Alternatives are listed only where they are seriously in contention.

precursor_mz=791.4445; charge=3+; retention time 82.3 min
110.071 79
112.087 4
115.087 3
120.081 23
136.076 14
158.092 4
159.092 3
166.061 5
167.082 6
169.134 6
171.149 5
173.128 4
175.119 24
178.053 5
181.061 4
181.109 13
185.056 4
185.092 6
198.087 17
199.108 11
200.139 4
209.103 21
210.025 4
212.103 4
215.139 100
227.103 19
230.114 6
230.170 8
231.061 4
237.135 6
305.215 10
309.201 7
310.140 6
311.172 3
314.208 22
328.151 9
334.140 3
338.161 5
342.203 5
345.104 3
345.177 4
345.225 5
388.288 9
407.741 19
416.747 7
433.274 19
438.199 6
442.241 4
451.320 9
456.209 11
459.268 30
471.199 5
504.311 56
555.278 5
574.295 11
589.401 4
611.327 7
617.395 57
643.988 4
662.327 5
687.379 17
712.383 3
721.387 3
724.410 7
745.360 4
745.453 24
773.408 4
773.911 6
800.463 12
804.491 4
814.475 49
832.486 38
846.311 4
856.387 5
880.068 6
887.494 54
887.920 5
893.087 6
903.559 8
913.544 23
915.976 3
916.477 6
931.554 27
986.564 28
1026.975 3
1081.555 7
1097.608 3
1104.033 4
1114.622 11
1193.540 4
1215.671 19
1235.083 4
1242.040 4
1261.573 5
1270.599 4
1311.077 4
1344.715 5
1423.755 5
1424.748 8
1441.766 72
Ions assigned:
175.119	y1 +R
345.225	y3 +GL
459.268	y4 +N
574.295	y5 +D
687.379	y6 +L
800.463	y7 +I
887.494	y8 +S
986.564	y9 +V
1114.622	y10 +Q
1215.671	y11 +T
1344.715	y12 +E
1441.766	y13 +P
721.387	y13²⁺
433.274	b1 +[TMTpro]-Q
504.311	b2 +A
617.395	b3 +L
745.453	b4 +Q
832.486	b5 +S
931.554	b6 +V
158.092	y1-NH3
442.241	y4-NH3
1423.755	y13-H2O
1424.748	y13-NH3
712.383	y13-H2O²⁺
814.475	b5-H2O
913.544	b6-H2O
589.401	a3
804.491	a5
903.559	a6
199.108	PE-CO internal
212.103	TQ-H2O internal
227.103	PE internal
230.114	TQ internal
310.140	PET-H2O internal
314.208	SIL internal
328.151	PET internal
342.203	ILD internal
456.209	PETQ internal
555.278	PETQV internal
112.087	immonium R-NH3
305.215	tag ion
Best hit: [TMTpro]-QALQSVPETQVSILDNGLR (0.99)
Mods: a TMTpro tag on the N-terminus
Formula: C96[13C]7H175N27[15N]2O34
Calculated mass: 2371.3032 Da
Mass error: +3.6 ppm
Explained intensity: 58%
Bond coverage: 17 of 18
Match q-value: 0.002
Source protein: Cytochrome b-c1 complex subunit 1, mitochondrial (Uqcrc1, Q9CZ13)
Residues: 40-58
Protein's organism: Mus musculus
Cleavage: one end was not made by the enzyme

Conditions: The study's record names Acyrthosiphon pisum and Mus musculus. Sample conditions: material: tissue membrane protein fraction (pooled TMT mix of six tissues); tmt channels: kidney, heart, brain, liver, brown adipose tissue, white adipose tissue (2 replicates each), tissue mixture; extract: SDC-ACE enriched de-palmitoylated peptides; method: TMTpro labelling, high pH RP fractionation, Orbitrap Exploris 480, HCD; fraction: high pH fraction 04. The digest was prepared with trypsin. The spectra were recorded with HCD fragmentation.